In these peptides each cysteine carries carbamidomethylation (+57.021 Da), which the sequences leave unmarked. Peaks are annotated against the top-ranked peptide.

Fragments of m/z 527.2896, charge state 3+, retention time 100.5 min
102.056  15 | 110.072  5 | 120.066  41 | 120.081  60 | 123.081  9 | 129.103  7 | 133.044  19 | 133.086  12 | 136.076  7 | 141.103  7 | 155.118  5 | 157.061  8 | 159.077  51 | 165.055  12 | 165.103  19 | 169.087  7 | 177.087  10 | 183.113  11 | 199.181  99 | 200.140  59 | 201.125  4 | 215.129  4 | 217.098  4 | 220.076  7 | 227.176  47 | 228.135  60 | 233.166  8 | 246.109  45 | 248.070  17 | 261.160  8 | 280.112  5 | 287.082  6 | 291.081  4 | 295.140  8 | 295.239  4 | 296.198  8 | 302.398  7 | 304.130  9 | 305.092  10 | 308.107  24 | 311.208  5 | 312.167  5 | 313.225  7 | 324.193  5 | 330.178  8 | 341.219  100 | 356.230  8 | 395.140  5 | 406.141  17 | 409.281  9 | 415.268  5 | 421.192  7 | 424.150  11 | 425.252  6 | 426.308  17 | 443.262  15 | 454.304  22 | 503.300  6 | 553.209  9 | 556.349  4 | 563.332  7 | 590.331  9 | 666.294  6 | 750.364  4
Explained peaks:
y1 120.066
y2 177.087
y4 424.150
b2 227.176
b3 341.219
b4 454.304
y1-H2O 102.056
y2-H2O 159.077
y3-H2O 246.109
y4-H2O 406.141
y5-H2O 553.209
y6-H2O 666.294
b3-NH3 324.193
a2 199.181
a3 313.225
a4 426.308
int(IS-H2O) 183.113
int(LN-CO) 200.140
int(IS) 201.125
int(CS-CO) 220.076
int(LN) 228.135
int(LF-CO) 233.166
int(CS) 248.070
int(LF) 261.160
int(FC-CO) 280.112
int(CSG-H2O) 287.082
int(CSG) 305.092
int(FC) 308.107
int(SK(+114.04)-H2O) 312.167
int(SK(+114.04)) 330.178
int(K(+114.04)L) 356.230
int(FCS) 395.140
int(LFC) 421.192
int(ISK(+114.04)-H2O) 425.252
int(ISK(+114.04)) 443.262
int(K(+114.04)LF) 503.300
int(LISK(+114.04)) 556.349
int(SK(+114.04)LF) 590.331
F immonium 120.081
C(cam) immonium 133.044
Candidate sequences:
1) LLNLISK(+114.04)LFCSGT: 99%
Modified residues: a diglycine remnant of ubiquitin on K7 | Molecular formula: C70H118N18O21S | Calculated mass: 1578.8440 Da | Bond coverage: 6 of 12 | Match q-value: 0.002 | Protein: Phorbol-12-myristate-13-acetate-induced protein 1 (PMAIP1, Q13794) | Species: Homo sapiens

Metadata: Species sampled: Homo sapiens. Recorded for this sample: strain: U2OS; material: cells; treatment: MG132 (proteasome inhibitor); dose: 10 µM; time: 4 h; medium: DMEM with 10% fetal bovine serum; extract: diGly (K-ε-GG) antibody enrichment; fraction: pool P1. The enzyme used for digestion was trypsin. Instrument: Q Exactive (fragmentation by HCD).